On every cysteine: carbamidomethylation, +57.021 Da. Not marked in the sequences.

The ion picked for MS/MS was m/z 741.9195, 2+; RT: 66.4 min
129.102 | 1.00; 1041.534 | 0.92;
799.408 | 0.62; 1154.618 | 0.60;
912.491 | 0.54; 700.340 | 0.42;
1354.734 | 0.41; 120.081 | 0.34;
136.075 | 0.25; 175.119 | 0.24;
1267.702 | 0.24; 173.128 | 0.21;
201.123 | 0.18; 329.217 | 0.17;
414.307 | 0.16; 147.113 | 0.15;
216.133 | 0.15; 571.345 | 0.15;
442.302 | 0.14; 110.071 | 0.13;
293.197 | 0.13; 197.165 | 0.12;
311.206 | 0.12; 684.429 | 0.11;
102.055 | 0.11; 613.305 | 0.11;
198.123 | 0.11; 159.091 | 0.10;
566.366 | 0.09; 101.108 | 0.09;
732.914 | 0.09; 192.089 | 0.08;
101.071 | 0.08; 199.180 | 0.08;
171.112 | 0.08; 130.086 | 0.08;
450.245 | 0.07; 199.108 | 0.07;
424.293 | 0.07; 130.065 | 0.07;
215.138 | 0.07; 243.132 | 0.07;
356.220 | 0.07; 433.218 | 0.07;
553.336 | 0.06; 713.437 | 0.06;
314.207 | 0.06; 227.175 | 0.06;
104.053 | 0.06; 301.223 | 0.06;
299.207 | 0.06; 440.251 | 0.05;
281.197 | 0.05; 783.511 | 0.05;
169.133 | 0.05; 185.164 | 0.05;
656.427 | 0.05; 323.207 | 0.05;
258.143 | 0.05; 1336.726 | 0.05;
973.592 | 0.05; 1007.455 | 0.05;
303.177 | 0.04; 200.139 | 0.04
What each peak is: 175.119 (y1) | 303.177 (y2) | 450.245 (y3) | 613.305 (y4) | 700.340 (y5) | 799.408 (y6) | 912.491 (y7) | 1041.534 (y8) | 1154.618 (y9) | 1267.702 (y10) | 1354.734 (y11) | 216.133 (b2) | 329.217 (b3) | 442.302 (b4) | 571.345 (b5) | 684.429 (b6) | 433.218 (y3-NH3) | 1336.726 (y11-H2O) | 198.123 (b2-H2O) | 199.108 (b2-NH3) | 311.206 (b3-H2O) | 424.293 (b4-H2O) | 553.336 (b5-H2O) | 101.108 (a1) | 301.223 (a3) | 414.307 (a4) | 732.914 (prec-H2O++) | 173.128 (SI-CO internal) | 199.180 (II-CO internal) | 201.123 (SI internal) | 215.138 (IE-CO internal) | 227.175 (II internal) | 243.132 (IE internal) | 314.207 (SII internal) | 356.220 (IIE internal) | 101.071 (imm Q) | 102.055 (imm E) | 120.081 (imm F) | 136.075 (imm Y)
Best match: KSIIEIVSYFQR
Probability correct: 99%
Modifications: none; Molecular formula: C69H111N17O19; Precursor mass error: +0.2 ppm; Intensity explained: 73%; Backbone bonds with an ion: 11 of 11; Observed mass: 1481.824 Da

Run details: Taxonomy: Homo sapiens. The proteins were cleaved with trypsin. The experiment used HCD for fragmentation.